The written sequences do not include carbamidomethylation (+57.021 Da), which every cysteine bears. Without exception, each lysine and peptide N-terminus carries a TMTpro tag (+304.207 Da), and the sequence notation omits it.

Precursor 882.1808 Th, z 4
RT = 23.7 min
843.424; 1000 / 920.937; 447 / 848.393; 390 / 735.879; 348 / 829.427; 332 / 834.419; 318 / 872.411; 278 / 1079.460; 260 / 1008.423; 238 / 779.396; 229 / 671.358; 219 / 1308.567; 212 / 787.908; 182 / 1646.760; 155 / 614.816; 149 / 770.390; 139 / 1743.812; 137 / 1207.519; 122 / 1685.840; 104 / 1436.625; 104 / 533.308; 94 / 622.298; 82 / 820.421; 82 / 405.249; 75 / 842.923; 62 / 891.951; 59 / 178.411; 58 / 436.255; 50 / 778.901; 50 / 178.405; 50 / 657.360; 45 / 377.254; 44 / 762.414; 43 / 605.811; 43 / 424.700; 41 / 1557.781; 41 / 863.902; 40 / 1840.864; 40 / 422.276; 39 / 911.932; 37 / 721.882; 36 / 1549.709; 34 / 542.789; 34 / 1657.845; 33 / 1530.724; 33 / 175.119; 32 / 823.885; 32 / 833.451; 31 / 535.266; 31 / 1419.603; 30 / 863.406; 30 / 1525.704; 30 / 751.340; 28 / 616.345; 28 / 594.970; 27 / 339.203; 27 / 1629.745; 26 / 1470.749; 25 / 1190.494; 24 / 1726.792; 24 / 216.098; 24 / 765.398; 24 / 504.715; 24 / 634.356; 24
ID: GRPGPEGEGSLESQPPPLQTQACPESSCLR (confidence 99%)
Mods: only the fixed ones | Formula: C140[13C]7H238N42[15N]2O52S2 | Bond coverage: 19 of 29 | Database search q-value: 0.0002 | Protein match: Protein HEXIM1 (HEXIM1, O94992) | Location: 57-86 | Neutral mass: 3524.694 Da | Termini: one end was not made by the enzyme | Order not fixed by the main ion series: G1-E8, G9-S10, S27-L29
Ion assignments:
843.424; 1000 "b14^2+" / 920.937; 447 "y16^2+" / 848.393; 390 "y7" / 735.879; 348 "b12^2+" / 829.427; 332 "unknown" / 834.419; 318 "b14-H2O^2+" / 872.411; 278 "y15^2+" / 1079.460; 260 "y9" / 1008.423; 238 "y8" / 779.396; 229 "b13^2+" / 671.358; 219 "b11^2+" / 1308.567; 212 "y11" / 787.908; 182 "unknown" / 1646.760; 155 "y14" / 614.816; 149 "b10^2+" / 770.390; 139 "b13-H2O^2+" / 1743.812; 137 "y15" / 1207.519; 122 "y10" / 1685.840; 104 "b14" / 1436.625; 104 "y12" / 533.308; 94 "int(PPPLQ)" / 622.298; 82 "y5" / 820.421; 82 "unknown" / 405.249; 75 "int(PPPL)" / 842.923; 62 "unknown" / 891.951; 59 "b15^2+" / 178.411; 58 "unknown" / 436.255; 50 "int(PPLQ)" / 778.901; 50 "unknown" / 178.405; 50 "unknown" / 657.360; 45 "unknown" / 377.254; 44 "unknown" / 762.414; 43 "unknown" / 605.811; 43 "b10-H2O^2+" / 424.700; 41 "y7^2+" / 1557.781; 41 "b13" / 863.902; 40 "y15-NH3^2+" / 1840.864; 40 "y16" / 422.276; 39 "unknown" / 911.932; 37 "y16-H2O^2+" / 721.882; 36 "unknown" / 1549.709; 34 "y13" / 542.789; 34 "b8^2+" / 1657.845; 33 "a14" / 1530.724; 33 "b27-H2O^2+" / 175.119; 32 "y1" / 823.885; 32 "y14^2+" / 833.451; 31 "unknown" / 535.266; 31 "y4" / 1419.603; 30 "y12-NH3" / 863.406; 30 "y15-H2O^2+" / 1525.704; 30 "unknown" / 751.340; 28 "y6" / 616.345; 28 "unknown" / 594.970; 27 "unknown" / 339.203; 27 "int(PLQ)" / 1629.745; 26 "y14-NH3" / 1470.749; 25 "b12" / 1190.494; 24 "y10-NH3" / 1726.792; 24 "y15-NH3" / 216.098; 24 "int(SQ)" / 765.398; 24 "unknown" / 504.715; 24 "y8^2+" / 634.356; 24 "int(PPPLQT)"

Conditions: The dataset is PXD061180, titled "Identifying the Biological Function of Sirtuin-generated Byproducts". Source organism: Homo sapiens. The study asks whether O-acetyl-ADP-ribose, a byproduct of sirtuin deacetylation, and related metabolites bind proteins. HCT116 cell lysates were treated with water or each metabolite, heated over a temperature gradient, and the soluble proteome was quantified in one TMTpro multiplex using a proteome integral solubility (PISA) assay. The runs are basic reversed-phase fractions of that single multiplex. Conditions of this sample: strain: HCT116; material: cell lysate; extract: soluble fraction after 48-58 °C heat gradient; multiplexed treatments: water control, O-acetyl-ADP-ribose, ADP-ribose, nicotinamide, NAD, AMP (1 mM each). For digestion, trypsin was used. The spectra come from Orbitrap Fusion Lumos, and fragmentation was by HCD.